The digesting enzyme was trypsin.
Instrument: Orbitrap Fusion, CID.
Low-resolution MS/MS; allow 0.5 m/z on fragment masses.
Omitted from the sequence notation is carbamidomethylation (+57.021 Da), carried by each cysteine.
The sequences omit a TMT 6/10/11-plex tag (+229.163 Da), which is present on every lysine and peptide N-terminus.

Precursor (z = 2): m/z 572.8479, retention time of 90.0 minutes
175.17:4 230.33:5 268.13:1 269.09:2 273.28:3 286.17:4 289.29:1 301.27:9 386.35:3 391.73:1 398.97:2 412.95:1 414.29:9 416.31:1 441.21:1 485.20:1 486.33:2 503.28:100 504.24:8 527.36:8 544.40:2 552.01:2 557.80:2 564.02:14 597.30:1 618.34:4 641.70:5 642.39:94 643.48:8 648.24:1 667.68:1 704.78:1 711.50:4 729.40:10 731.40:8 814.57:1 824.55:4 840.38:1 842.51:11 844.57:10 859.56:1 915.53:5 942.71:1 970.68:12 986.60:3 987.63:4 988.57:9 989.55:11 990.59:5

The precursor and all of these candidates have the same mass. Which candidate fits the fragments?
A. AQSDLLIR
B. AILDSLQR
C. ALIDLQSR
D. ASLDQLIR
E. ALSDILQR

B, peptide AILDSLQR. Match counts for b and y ions: 4 for A, 13 for B, 10 for C, 4 for D and 9 for E.

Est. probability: 99%
Matched peaks: 175.17 (y1) | 273.28 (a1) | 286.17 (y2-NH3) | 301.27 (b1) | 386.35 (a2) | 414.29 (b2) | 486.33 (y4-NH3) | 503.28 (y4) | 504.24 (y4 M+1) | 527.36 (b3) | 564.02 (precursor-H2O++) | 618.34 (y5) | 642.39 (b4) | 643.48 (b4 M+1) | 711.50 (b5-H2O) | 729.40 (b5) | 731.40 (y6) | 824.55 (b6-H2O) | 842.51 (b6) | 844.57 (y7) | 970.68 (b7)